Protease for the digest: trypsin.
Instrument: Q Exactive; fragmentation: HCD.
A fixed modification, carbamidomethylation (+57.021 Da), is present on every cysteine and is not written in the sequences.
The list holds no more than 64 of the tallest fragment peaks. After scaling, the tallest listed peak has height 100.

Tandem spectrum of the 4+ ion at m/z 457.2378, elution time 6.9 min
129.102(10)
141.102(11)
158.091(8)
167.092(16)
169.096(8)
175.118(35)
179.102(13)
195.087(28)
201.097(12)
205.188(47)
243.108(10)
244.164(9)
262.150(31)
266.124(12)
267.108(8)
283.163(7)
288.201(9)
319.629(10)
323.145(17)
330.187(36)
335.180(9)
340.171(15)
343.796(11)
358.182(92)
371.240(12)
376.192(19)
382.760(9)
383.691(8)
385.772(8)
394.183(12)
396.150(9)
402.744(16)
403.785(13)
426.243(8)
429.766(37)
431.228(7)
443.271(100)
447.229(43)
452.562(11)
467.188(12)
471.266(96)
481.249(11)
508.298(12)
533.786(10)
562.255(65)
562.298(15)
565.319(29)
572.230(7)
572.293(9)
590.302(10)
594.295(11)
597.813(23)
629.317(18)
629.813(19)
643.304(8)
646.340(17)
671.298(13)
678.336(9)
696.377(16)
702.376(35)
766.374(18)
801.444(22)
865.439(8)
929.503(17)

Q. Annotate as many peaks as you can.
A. y1 +R (175.118), y2 +L (288.201), y4 +HM(ox) (572.293), y5 +G (629.317), y6 +H (766.374), y6++ (383.691), y7 +V (865.439), y10++ +GHQ (594.295), y11++ +A (629.813), y12++ +P (678.336), y12+++ (452.562), b4 (358.182), b5 +L (471.266), b8 +PAG (696.377), b10++ +HQ (481.249), y1-NH3 (158.091), y3-CH4SO (371.240), y4-CH4SO (508.298), y5-CH4SO (565.319), y6-CH4SO (702.376), y7-CH4SO (801.444), y8-CH4SO (929.503), y10-CH4SO++ (562.298), y11-CH4SO++ (597.813), y12-CH4SO++ (646.340), b4-H2O (340.171), b12-H2O++ (590.302), a4 (330.187), a5 (443.271), internal AGH (266.124), internal GHQ (323.145), internal AGHQ (394.183)

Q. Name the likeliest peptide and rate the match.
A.
* RGGSLPAGHQVHGHM(ox)LR, 0.99

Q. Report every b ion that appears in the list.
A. b4, b5, b8 and b10.